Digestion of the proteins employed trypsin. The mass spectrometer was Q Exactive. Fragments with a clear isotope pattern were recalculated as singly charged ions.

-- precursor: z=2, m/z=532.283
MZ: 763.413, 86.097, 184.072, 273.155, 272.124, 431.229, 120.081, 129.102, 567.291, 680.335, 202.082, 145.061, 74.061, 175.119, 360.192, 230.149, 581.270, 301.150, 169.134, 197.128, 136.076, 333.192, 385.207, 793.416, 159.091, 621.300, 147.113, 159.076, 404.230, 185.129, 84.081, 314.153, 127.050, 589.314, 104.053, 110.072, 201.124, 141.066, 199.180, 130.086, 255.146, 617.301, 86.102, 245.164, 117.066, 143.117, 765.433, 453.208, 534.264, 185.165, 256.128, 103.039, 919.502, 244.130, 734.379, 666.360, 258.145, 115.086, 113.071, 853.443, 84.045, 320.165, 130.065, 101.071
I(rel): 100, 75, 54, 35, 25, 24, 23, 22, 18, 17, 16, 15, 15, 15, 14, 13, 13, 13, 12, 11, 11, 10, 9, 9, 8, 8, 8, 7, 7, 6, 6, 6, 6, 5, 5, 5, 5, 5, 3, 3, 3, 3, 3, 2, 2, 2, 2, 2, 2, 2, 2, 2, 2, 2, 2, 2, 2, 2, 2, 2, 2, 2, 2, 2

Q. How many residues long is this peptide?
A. It contains 9 residues.

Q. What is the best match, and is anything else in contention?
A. [+43.0058]-TGVPVYAWK
Confidence in the match: 0.90
Could also be: -

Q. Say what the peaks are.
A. 147.113: y1; 333.192: y2; 404.230: y3; 567.291: y4; 666.360: y5; 763.413: y6; 919.502: y8; 145.061: b1; 202.082: b2; 301.150: b3; 129.102: y1-H2O; 130.086: y1-NH3; 184.072: b2-H2O; 117.066: a1; 273.155: a3; 169.134: int. VP-CO; 197.128: int. VP; 360.192: int. PVY; 431.229: int. PVYA; 74.061: imm T; 84.081: imm K-NH3; 136.076: imm Y; 159.091: imm W

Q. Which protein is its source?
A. Adenosylhomocysteinase (NEMVEDRAFT_v1g234207, A7RME1), residues 97 to 105.

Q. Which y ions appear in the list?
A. y1, y2, y3, y4, y5, y6 and y8.

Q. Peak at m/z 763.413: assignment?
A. The peak at m/z 763.413 belongs to y6, i.e. the last 6 residues (PVYAWK), charge 1+.